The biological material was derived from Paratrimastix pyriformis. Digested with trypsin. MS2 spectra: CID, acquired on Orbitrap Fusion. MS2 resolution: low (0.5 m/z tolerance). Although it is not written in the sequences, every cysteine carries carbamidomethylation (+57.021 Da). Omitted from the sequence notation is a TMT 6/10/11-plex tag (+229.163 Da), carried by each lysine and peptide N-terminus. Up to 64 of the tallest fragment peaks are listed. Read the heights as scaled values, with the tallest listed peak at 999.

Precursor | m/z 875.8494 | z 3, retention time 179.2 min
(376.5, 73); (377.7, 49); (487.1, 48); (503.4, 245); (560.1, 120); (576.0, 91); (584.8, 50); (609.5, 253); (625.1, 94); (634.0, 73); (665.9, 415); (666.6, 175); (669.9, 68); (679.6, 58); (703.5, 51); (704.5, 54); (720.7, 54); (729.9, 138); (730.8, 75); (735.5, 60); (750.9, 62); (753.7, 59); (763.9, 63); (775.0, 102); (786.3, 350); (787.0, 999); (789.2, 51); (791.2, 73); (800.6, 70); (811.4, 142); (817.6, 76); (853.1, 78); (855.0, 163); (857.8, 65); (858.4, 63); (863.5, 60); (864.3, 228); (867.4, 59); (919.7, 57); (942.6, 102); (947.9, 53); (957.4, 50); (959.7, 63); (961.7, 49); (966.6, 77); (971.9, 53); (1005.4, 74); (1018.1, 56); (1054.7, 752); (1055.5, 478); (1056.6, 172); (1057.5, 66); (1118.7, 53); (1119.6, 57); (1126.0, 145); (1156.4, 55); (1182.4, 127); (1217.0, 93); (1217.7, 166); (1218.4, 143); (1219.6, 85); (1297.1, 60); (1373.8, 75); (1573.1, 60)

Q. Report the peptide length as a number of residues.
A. Residue count: 20.

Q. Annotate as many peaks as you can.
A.
- y(1)+ +K, 376.5
- y(8)+, 1054.7
- y(13)++, 811.4
- b(3)+ +ADS, 503.4
- b(6)+ +LLE, 858.4
- b(7)+ +M[+15.9949], 1005.4
- b(8)+ +I, 1118.7
- b(8)++, 560.1
- b(9)+ +V, 1217.7
- b(9)++, 609.5
- b(10)++ +L, 665.9
- b(11)++ +Q, 729.9
- b(12)++ +L, 786.3
- b(19)++, 1126.0
- y(8)+ M+1, 1055.5

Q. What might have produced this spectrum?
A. ADSLLEM[+15.9949]IVLQLPSPVVAQK [confident]